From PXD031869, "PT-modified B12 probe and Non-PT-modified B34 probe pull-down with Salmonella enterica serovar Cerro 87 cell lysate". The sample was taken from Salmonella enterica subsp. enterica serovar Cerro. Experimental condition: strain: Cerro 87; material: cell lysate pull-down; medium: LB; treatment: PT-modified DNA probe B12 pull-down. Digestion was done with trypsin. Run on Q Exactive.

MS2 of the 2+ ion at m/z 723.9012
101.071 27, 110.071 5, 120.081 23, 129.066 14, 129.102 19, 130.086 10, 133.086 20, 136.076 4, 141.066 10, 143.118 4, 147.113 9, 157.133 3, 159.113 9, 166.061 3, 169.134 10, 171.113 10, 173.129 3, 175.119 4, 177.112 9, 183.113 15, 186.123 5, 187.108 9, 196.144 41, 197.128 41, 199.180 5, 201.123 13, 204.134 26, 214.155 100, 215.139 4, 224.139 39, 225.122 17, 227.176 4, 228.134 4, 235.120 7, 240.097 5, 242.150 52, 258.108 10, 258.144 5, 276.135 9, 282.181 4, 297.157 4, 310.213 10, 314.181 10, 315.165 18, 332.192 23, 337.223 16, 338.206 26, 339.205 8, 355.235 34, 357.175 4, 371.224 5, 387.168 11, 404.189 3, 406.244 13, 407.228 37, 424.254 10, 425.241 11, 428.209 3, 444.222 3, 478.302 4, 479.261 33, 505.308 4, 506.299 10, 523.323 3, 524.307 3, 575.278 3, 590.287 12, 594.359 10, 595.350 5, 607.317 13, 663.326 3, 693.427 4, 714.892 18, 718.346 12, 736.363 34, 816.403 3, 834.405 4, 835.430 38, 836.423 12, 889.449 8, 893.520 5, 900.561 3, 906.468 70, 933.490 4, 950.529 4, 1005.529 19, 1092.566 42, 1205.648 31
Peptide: QLLSVAVEQFQGK [99%]
Mass error: +0.0 ppm
Bonds covered: 11 of 12
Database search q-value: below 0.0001
Protein match: DNA phosphorothioation protein DptG (dptG, E2D682)
Organism: Salmonella enterica
Order not shown by the fragments: Q1-L2
What each peak is: 147.113 y1 +K; 204.134 y2 +G; 332.192 y3 +Q; 479.261 y4 +F; 607.317 y5 +Q; 736.363 y6 +E; 835.430 y7 +V; 906.468 y8 +A; 1005.529 y9 +V; 1092.566 y10 +S; 1205.648 y11 +L; 242.150 b2 +QL; 355.235 b3 +L; 129.102 y1-18; 130.086 y1-17; 186.123 y2-18; 187.108 y2-17; 314.181 y3-18; 315.165 y3-17; 590.287 y5-17; 718.346 y6-18; 889.449 y8-17; 224.139 b2-18; 225.122 b2-17; 337.223 b3-18; 338.206 b3-17; 424.254 b4-18; 425.241 b4-17; 523.323 b5-18; 524.307 b5-17; 594.359 b6-18; 595.350 b6-17; 693.427 b7-18; 950.529 b9-18; 101.071 a1; 214.155 a2; 714.892 precursor-18(2+); 143.118 int(VA-28); 171.113 int(VA); 173.129 int(LS-28); 183.113 int(LS-18); 199.180 int(LL-28); 201.123 int(LS); 227.176 int(LL); 240.097 int(EQ-18); 258.108 int(EQ); 258.144 int(SVA); 276.135 int(QF); 357.175 int(VEQ); 120.081 immonium F